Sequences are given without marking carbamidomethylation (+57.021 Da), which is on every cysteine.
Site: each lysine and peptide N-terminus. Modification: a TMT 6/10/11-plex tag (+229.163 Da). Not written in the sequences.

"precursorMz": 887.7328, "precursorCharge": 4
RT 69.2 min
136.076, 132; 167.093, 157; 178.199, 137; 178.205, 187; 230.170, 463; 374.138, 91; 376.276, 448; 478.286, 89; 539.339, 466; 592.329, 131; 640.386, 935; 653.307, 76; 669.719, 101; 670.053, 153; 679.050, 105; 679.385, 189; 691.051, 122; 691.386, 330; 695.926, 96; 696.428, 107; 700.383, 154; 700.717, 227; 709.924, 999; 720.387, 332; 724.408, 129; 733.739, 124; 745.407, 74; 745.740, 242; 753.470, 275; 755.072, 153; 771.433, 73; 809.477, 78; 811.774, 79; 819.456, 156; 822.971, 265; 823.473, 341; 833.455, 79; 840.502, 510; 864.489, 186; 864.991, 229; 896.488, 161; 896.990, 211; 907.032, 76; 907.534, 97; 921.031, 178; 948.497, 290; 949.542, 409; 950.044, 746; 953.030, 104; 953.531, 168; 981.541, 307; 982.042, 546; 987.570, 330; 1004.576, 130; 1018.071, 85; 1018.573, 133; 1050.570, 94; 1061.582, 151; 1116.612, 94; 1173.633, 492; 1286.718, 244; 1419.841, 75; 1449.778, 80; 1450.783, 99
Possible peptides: {"TFNQVEIKPEM[Oxidation]IGHYLGEFSITYK": 0.99}
Modifications: oxidation on M11 | Elemental formula: C156[13C]12H258N33[15N]3O45S | Monoisotopic mass: 3546.9041 Da | Error: -0.6 ppm | Backbone bonds with an ion: 21 of 23 | Source protein: Small ribosomal subunit protein uS19 (Rps15, P62843) | Location: 101-124 | Species: Mus musculus | Measured neutral mass: 3546.902 Da
Fragment matches: 376.276 -> y1, 539.339 -> y2, 640.386 -> y3, 753.470 -> y4, 840.502 -> y5, 987.570 -> y6, 1116.612 -> y7, 1173.633 -> y8, 1286.718 -> y9, 1449.778 -> y10, 478.286 -> b2, 592.329 -> b3, 720.387 -> b4, 819.456 -> b5, 948.497 -> b6, 1061.582 -> b7, 709.924 -> b8^2, 822.971 -> b10^2, 896.488 -> b11^2, 953.030 -> b12^2, 981.541 -> b13^2, 700.383 -> b14^3, 823.473 -> y5-NH3, 374.138 -> int. PEM[Oxidation], 136.076 -> Imm-Y, 230.170 -> intact tag, 700.717 -> b14^3 isotope, 896.990 -> b11^2 isotope, 953.531 -> b12^2 isotope, 982.042 -> b13^2 isotope, 1450.783 -> y10 isotope

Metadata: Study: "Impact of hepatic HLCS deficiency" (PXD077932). Sample origin: Mus musculus. Recorded for this sample: run type: fraction series; material: liver; genotype: Hlcs floxed; time: 24 h fasted; tmt mix: eGFP-injected control and iCre-injected Hlcs liver knockout; fraction: 11. The peptides result from digestion with trypsin. Instrument and fragmentation method: Orbitrap Fusion Lumos, HCD.